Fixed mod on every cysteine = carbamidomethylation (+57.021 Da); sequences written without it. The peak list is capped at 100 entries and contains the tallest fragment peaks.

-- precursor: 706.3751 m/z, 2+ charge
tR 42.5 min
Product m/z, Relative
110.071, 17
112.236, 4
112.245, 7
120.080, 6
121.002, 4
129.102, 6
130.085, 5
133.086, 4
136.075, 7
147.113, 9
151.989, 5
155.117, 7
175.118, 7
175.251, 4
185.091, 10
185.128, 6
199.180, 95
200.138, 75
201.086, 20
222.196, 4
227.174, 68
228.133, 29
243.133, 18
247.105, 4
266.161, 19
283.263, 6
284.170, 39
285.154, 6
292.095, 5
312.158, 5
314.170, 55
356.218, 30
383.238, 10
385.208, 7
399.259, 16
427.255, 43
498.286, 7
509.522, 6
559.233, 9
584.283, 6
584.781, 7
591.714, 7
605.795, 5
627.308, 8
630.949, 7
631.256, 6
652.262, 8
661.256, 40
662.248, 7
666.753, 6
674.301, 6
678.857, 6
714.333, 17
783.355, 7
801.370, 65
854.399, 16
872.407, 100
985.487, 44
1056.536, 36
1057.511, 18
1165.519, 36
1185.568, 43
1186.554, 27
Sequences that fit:
#1 ILEALASSEDVHK, 0.99
Chemical formula: C61H102N16O22
Precursor mass error: +0.1 ppm
Explained intensity: 67%
Bonds covered: 10 of 12
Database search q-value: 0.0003
Taxon: Mus musculus
Fragment matches:
110.071,Imm-H
129.102,y1-H2O
130.085,y1-NH3
147.113,y1
185.128,int(AL)
199.180,a2
201.086,int(EA)
227.174,b2
243.133,int(LE)
266.161,y2-H2O
284.170,y2
314.170,int(LEA)
356.218,b3
383.238,y3
385.208,int(EALA)
399.259,a4
427.255,b4
584.283,y11-H2O++
584.781,y11-NH3++
627.308,y5
714.333,y6
783.355,y7-H2O
801.370,y7
854.399,y8-H2O
872.407,y8
985.487,y9
1056.536,y10
1185.568,y11

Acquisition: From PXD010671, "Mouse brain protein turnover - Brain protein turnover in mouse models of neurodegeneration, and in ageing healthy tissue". The sample is from Mus musculus. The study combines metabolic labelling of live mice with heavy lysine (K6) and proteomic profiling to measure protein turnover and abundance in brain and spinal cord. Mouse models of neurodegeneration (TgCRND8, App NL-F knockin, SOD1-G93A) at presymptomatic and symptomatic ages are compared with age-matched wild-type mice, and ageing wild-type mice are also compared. Sample details: medium: heavy lysine (13C6-lysine) diet. Proteins were proteolysed with trypsin. Fragment spectra were generated by HCD and measured on Q Exactive.